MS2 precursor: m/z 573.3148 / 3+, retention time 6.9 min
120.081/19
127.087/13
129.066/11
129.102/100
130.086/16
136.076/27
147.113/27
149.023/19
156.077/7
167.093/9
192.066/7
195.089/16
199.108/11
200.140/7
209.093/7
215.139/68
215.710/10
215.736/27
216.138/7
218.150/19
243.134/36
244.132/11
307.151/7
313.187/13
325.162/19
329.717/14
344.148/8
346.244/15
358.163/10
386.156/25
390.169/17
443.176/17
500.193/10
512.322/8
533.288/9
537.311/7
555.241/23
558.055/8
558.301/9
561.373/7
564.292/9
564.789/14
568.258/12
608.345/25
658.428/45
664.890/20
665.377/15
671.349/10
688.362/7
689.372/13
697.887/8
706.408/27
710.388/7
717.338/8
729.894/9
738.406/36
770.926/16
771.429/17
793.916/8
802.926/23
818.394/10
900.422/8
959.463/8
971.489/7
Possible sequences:
* LEM[+15.9949]IGRNETPSKKAK | 99%
Molecular formula: C72H128N22O24S | Precursor mass error: +1.9 ppm | Explained intensity: 55% | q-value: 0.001 | Organism: Hermetia illucens | Order taken from the database: G5-E8, S11-K12
Assigned peaks:
120.081/19 n/a
127.087/13 n/a
129.066/11 n/a
129.102/100 y1-H2O
130.086/16 y1-NH3
136.076/27 n/a
147.113/27 y1
149.023/19 n/a
156.077/7 n/a
167.093/9 n/a
192.066/7 n/a
195.089/16 n/a
199.108/11 n/a
200.140/7 y2-H2O
209.093/7 n/a
215.139/68 a2
215.710/10 n/a
215.736/27 n/a
216.138/7 n/a
218.150/19 y2
243.134/36 b2
244.132/11 n/a
307.151/7 n/a
313.187/13 PSK internal
325.162/19 n/a
329.717/14 y6^2+
344.148/8 n/a
346.244/15 y3
358.163/10 n/a
386.156/25 n/a
390.169/17 b3
443.176/17 n/a
500.193/10 n/a
512.322/8 PSKKA internal
533.288/9 n/a
537.311/7 n/a
555.241/23 n/a
558.055/8 n/a
558.301/9 n/a
561.373/7 y5
564.292/9 n/a
564.789/14 n/a
568.258/12 n/a
608.345/25 y11^2+
658.428/45 y6
664.890/20 y12^2+
665.377/15 n/a
671.349/10 n/a
688.362/7 n/a
689.372/13 n/a
697.887/8 n/a
706.408/27 y13-CH4SO^2+
710.388/7 n/a
717.338/8 n/a
729.894/9 y13-NH3^2+
738.406/36 y13^2+
770.926/16 y14-CH4SO^2+
771.429/17 y14-CH4SO^2+ iso1
793.916/8 y14-H2O^2+
802.926/23 y14^2+
818.394/10 n/a
900.422/8 n/a
959.463/8 b8
971.489/7 n/a

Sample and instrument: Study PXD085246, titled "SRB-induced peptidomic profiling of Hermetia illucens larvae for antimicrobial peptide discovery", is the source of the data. Source species: Hermetia illucens. Whole larvae collected 24 h after injection were ground in liquid nitrogen and lysed in 8 M urea with protease inhibitor, sonicated and centrifuged; peptides were collected by ultrafiltration and analysed by EASY-nLC 1200 nanoLC-MS/MS on a Q Exactive HF-X. Sample details: material: whole larvae; time: fifth-instar larvae, 24 h after challenge; treatment: untreated control; extract: 8 M urea lysate, ultrafiltration filtrate (peptides). The peptides under study were measured in the absence of a protease digestion step. Note that the data were acquired on Q Exactive HF-X with HCD fragmentation.